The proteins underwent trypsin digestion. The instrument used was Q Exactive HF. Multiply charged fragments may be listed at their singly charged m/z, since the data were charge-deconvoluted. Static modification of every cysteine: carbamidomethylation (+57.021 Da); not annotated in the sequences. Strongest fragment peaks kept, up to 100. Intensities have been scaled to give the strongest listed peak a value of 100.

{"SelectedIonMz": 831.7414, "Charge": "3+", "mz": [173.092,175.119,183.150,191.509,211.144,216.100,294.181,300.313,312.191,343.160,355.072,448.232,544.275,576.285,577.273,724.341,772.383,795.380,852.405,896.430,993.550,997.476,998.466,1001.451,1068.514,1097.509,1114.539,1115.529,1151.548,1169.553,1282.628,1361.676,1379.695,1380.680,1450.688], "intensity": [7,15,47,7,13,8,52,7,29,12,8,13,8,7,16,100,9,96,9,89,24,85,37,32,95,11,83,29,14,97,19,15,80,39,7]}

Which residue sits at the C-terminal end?
Arginine, R.

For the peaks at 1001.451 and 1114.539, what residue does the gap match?
The residue matching the gap of 113.088 is leucine or isoleucine (L/I), residue mass 113.084.

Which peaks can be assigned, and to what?
173.092 is int TA, 175.119 is y1+, 183.150 is int LP-CO, 211.144 is int LP, 216.100 is int SQ, 294.181 is int PIT-H2O, 312.191 is int PIT, 343.160 is int LDN, 448.232 is y3+, 544.275 is b6+, 576.285 is y10-H2O++, 577.273 is y4+, 724.341 is y5+, 772.383 is b8+, 795.380 is y6+, 896.430 is y7+, 997.476 is y8+, 1001.451 is b10+, 1068.514 is y9+, 1097.509 is b11-NH3+, 1114.539 is b11+, 1151.548 is y10-H2O+, 1169.553 is y10+, 1282.628 is y11+, 1361.676 is y12-H2O+, 1379.695 is y12+

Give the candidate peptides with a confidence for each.
SGISQADLDNLPITATTAFESWR
How sure: 90%
Other candidates: none in contention

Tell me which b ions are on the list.
b6, b8, b10 and b11.

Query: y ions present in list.
y1, y3, y4, y5, y6, y7, y8, y9, y10, y11 and y12.

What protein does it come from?
aldehyde dehydrogenase (NAD(+)) (BJF96_g5385, A0AA45ALE7), residues 21 to 43; it is shared, with other genes numbering 1.